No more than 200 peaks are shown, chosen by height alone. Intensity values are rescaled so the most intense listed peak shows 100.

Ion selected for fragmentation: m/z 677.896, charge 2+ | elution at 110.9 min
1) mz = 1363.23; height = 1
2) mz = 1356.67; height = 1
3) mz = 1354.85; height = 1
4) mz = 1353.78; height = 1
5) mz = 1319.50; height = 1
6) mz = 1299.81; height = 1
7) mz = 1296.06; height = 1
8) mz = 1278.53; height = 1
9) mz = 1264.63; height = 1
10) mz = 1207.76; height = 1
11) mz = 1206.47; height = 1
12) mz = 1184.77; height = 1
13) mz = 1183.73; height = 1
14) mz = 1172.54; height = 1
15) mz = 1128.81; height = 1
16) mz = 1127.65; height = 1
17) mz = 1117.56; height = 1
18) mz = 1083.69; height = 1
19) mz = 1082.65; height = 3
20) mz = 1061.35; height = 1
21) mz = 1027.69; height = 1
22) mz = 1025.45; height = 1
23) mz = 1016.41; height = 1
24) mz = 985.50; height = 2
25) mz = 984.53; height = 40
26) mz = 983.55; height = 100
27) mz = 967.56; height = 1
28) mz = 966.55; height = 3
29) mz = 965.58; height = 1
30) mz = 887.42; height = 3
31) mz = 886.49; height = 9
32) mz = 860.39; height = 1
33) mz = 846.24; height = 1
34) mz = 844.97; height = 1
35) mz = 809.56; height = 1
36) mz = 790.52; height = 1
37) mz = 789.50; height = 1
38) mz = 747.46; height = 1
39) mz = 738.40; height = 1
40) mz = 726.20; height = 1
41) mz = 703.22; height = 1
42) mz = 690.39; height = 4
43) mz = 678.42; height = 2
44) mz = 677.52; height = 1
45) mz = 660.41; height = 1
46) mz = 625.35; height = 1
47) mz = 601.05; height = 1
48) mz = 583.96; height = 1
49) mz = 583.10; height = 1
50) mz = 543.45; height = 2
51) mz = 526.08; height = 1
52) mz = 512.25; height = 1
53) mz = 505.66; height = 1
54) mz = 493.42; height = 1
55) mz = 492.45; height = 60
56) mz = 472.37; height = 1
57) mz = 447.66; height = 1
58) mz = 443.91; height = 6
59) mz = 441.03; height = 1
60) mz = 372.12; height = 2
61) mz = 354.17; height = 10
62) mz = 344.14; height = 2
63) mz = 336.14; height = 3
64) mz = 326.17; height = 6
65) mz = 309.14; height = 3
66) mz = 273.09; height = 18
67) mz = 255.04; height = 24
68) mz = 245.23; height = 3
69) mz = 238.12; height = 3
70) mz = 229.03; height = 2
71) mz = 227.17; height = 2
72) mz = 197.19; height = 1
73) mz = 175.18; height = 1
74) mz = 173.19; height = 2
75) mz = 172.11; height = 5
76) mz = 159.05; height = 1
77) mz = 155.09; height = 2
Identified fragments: 690.39 (y6), 886.49 (y8), 443.91 (y8^2+), 983.55 (y9), 492.45 (y9^2+), 1082.65 (y10), 172.11 (b2), 273.09 (b3), 372.12 (b4), 966.55 (y9-NH3), 255.04 (b3-H2O), 354.17 (b4-H2O), 245.23 (a3), 344.14 (a4), 887.42 (y8 M+1), 967.56 (y9-NH3 M+1), 984.53 (y9 M+1), 1083.69 (y10 M+1)
Shortlist:
1) GNTVPPVFAIIAR, 0.99
Modifications: none; Formula: C63H103N17O16; Matched intensity: 84%; Bond coverage: 5 of 12; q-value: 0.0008; Order not shown by the fragments: G1-N2, P6-V7, F8-R13

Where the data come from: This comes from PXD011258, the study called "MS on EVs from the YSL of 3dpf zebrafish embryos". Organism: Danio rerio. Recorded for this sample: material: extracellular vesicles. The digestion used trypsin. MS instrument: LTQ Orbitrap | fragmentation: HCD. The fragment scans are low resolution (about ±0.5 m/z).